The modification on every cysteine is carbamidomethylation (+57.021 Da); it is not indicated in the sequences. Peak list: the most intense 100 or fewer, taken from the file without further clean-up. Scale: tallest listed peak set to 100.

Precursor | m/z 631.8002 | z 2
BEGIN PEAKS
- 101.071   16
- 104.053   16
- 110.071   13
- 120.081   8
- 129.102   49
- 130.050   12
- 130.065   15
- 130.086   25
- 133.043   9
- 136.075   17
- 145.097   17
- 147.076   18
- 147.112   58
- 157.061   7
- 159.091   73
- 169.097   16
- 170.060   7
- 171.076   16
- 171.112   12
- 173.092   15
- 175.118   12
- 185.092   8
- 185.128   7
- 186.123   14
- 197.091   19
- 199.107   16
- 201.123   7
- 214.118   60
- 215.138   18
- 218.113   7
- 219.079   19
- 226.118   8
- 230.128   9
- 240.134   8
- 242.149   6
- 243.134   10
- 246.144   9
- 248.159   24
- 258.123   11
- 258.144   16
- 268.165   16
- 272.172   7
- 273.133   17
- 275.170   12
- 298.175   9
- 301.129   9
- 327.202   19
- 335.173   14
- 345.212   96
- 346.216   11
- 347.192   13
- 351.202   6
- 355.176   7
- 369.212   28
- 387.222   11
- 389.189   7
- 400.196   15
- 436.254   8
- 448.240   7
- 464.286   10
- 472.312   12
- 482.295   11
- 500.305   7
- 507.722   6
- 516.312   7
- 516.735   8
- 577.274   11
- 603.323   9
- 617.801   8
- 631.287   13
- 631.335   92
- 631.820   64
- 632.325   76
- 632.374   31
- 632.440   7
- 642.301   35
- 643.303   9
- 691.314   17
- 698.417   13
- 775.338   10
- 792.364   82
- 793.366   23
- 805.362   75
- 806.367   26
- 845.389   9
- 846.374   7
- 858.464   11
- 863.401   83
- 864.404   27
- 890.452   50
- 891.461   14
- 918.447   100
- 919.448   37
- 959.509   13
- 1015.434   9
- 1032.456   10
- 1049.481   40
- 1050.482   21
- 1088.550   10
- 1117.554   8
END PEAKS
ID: VNWATNNQGMK
Confidence: 99%
Modifications: none | Calculated mass: 1261.5874 Da | Precursor error: -1.2 ppm | Intensity explained: 33% | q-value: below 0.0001 | Measured neutral mass: 1261.586 Da | Order not shown by the fragments: V1-N2, N7-Q8, G9-M10
What each peak is:
* 101.071 = Imm-Q
* 104.053 = Imm-M
* 129.102 = y1-18
* 130.086 = y1-17
* 147.112 = y1
* 159.091 = Imm-W
* 186.123 = a2
* 197.091 = b2-17
* 214.118 = b2
* 335.173 = y3
* 400.196 = b3
* 516.735 = y9-17^2
* 577.274 = y5
* 691.314 = y6
* 775.338 = y7-17
* 792.364 = y7
* 793.366 = y7 isotope
* 845.389 = y8-18
* 846.374 = y8-17
* 863.401 = y8
* 864.404 = y8 isotope
* 1032.456 = y9-17
* 1049.481 = y9
* 1050.482 = y9 isotope

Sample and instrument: Derived from Actinia fragacea. Conditions of this sample: material: nematocysts; extract: SDT buffer protein extract, trypsin digest. Cleaved with trypsin. Instrument used: Q Exactive HF.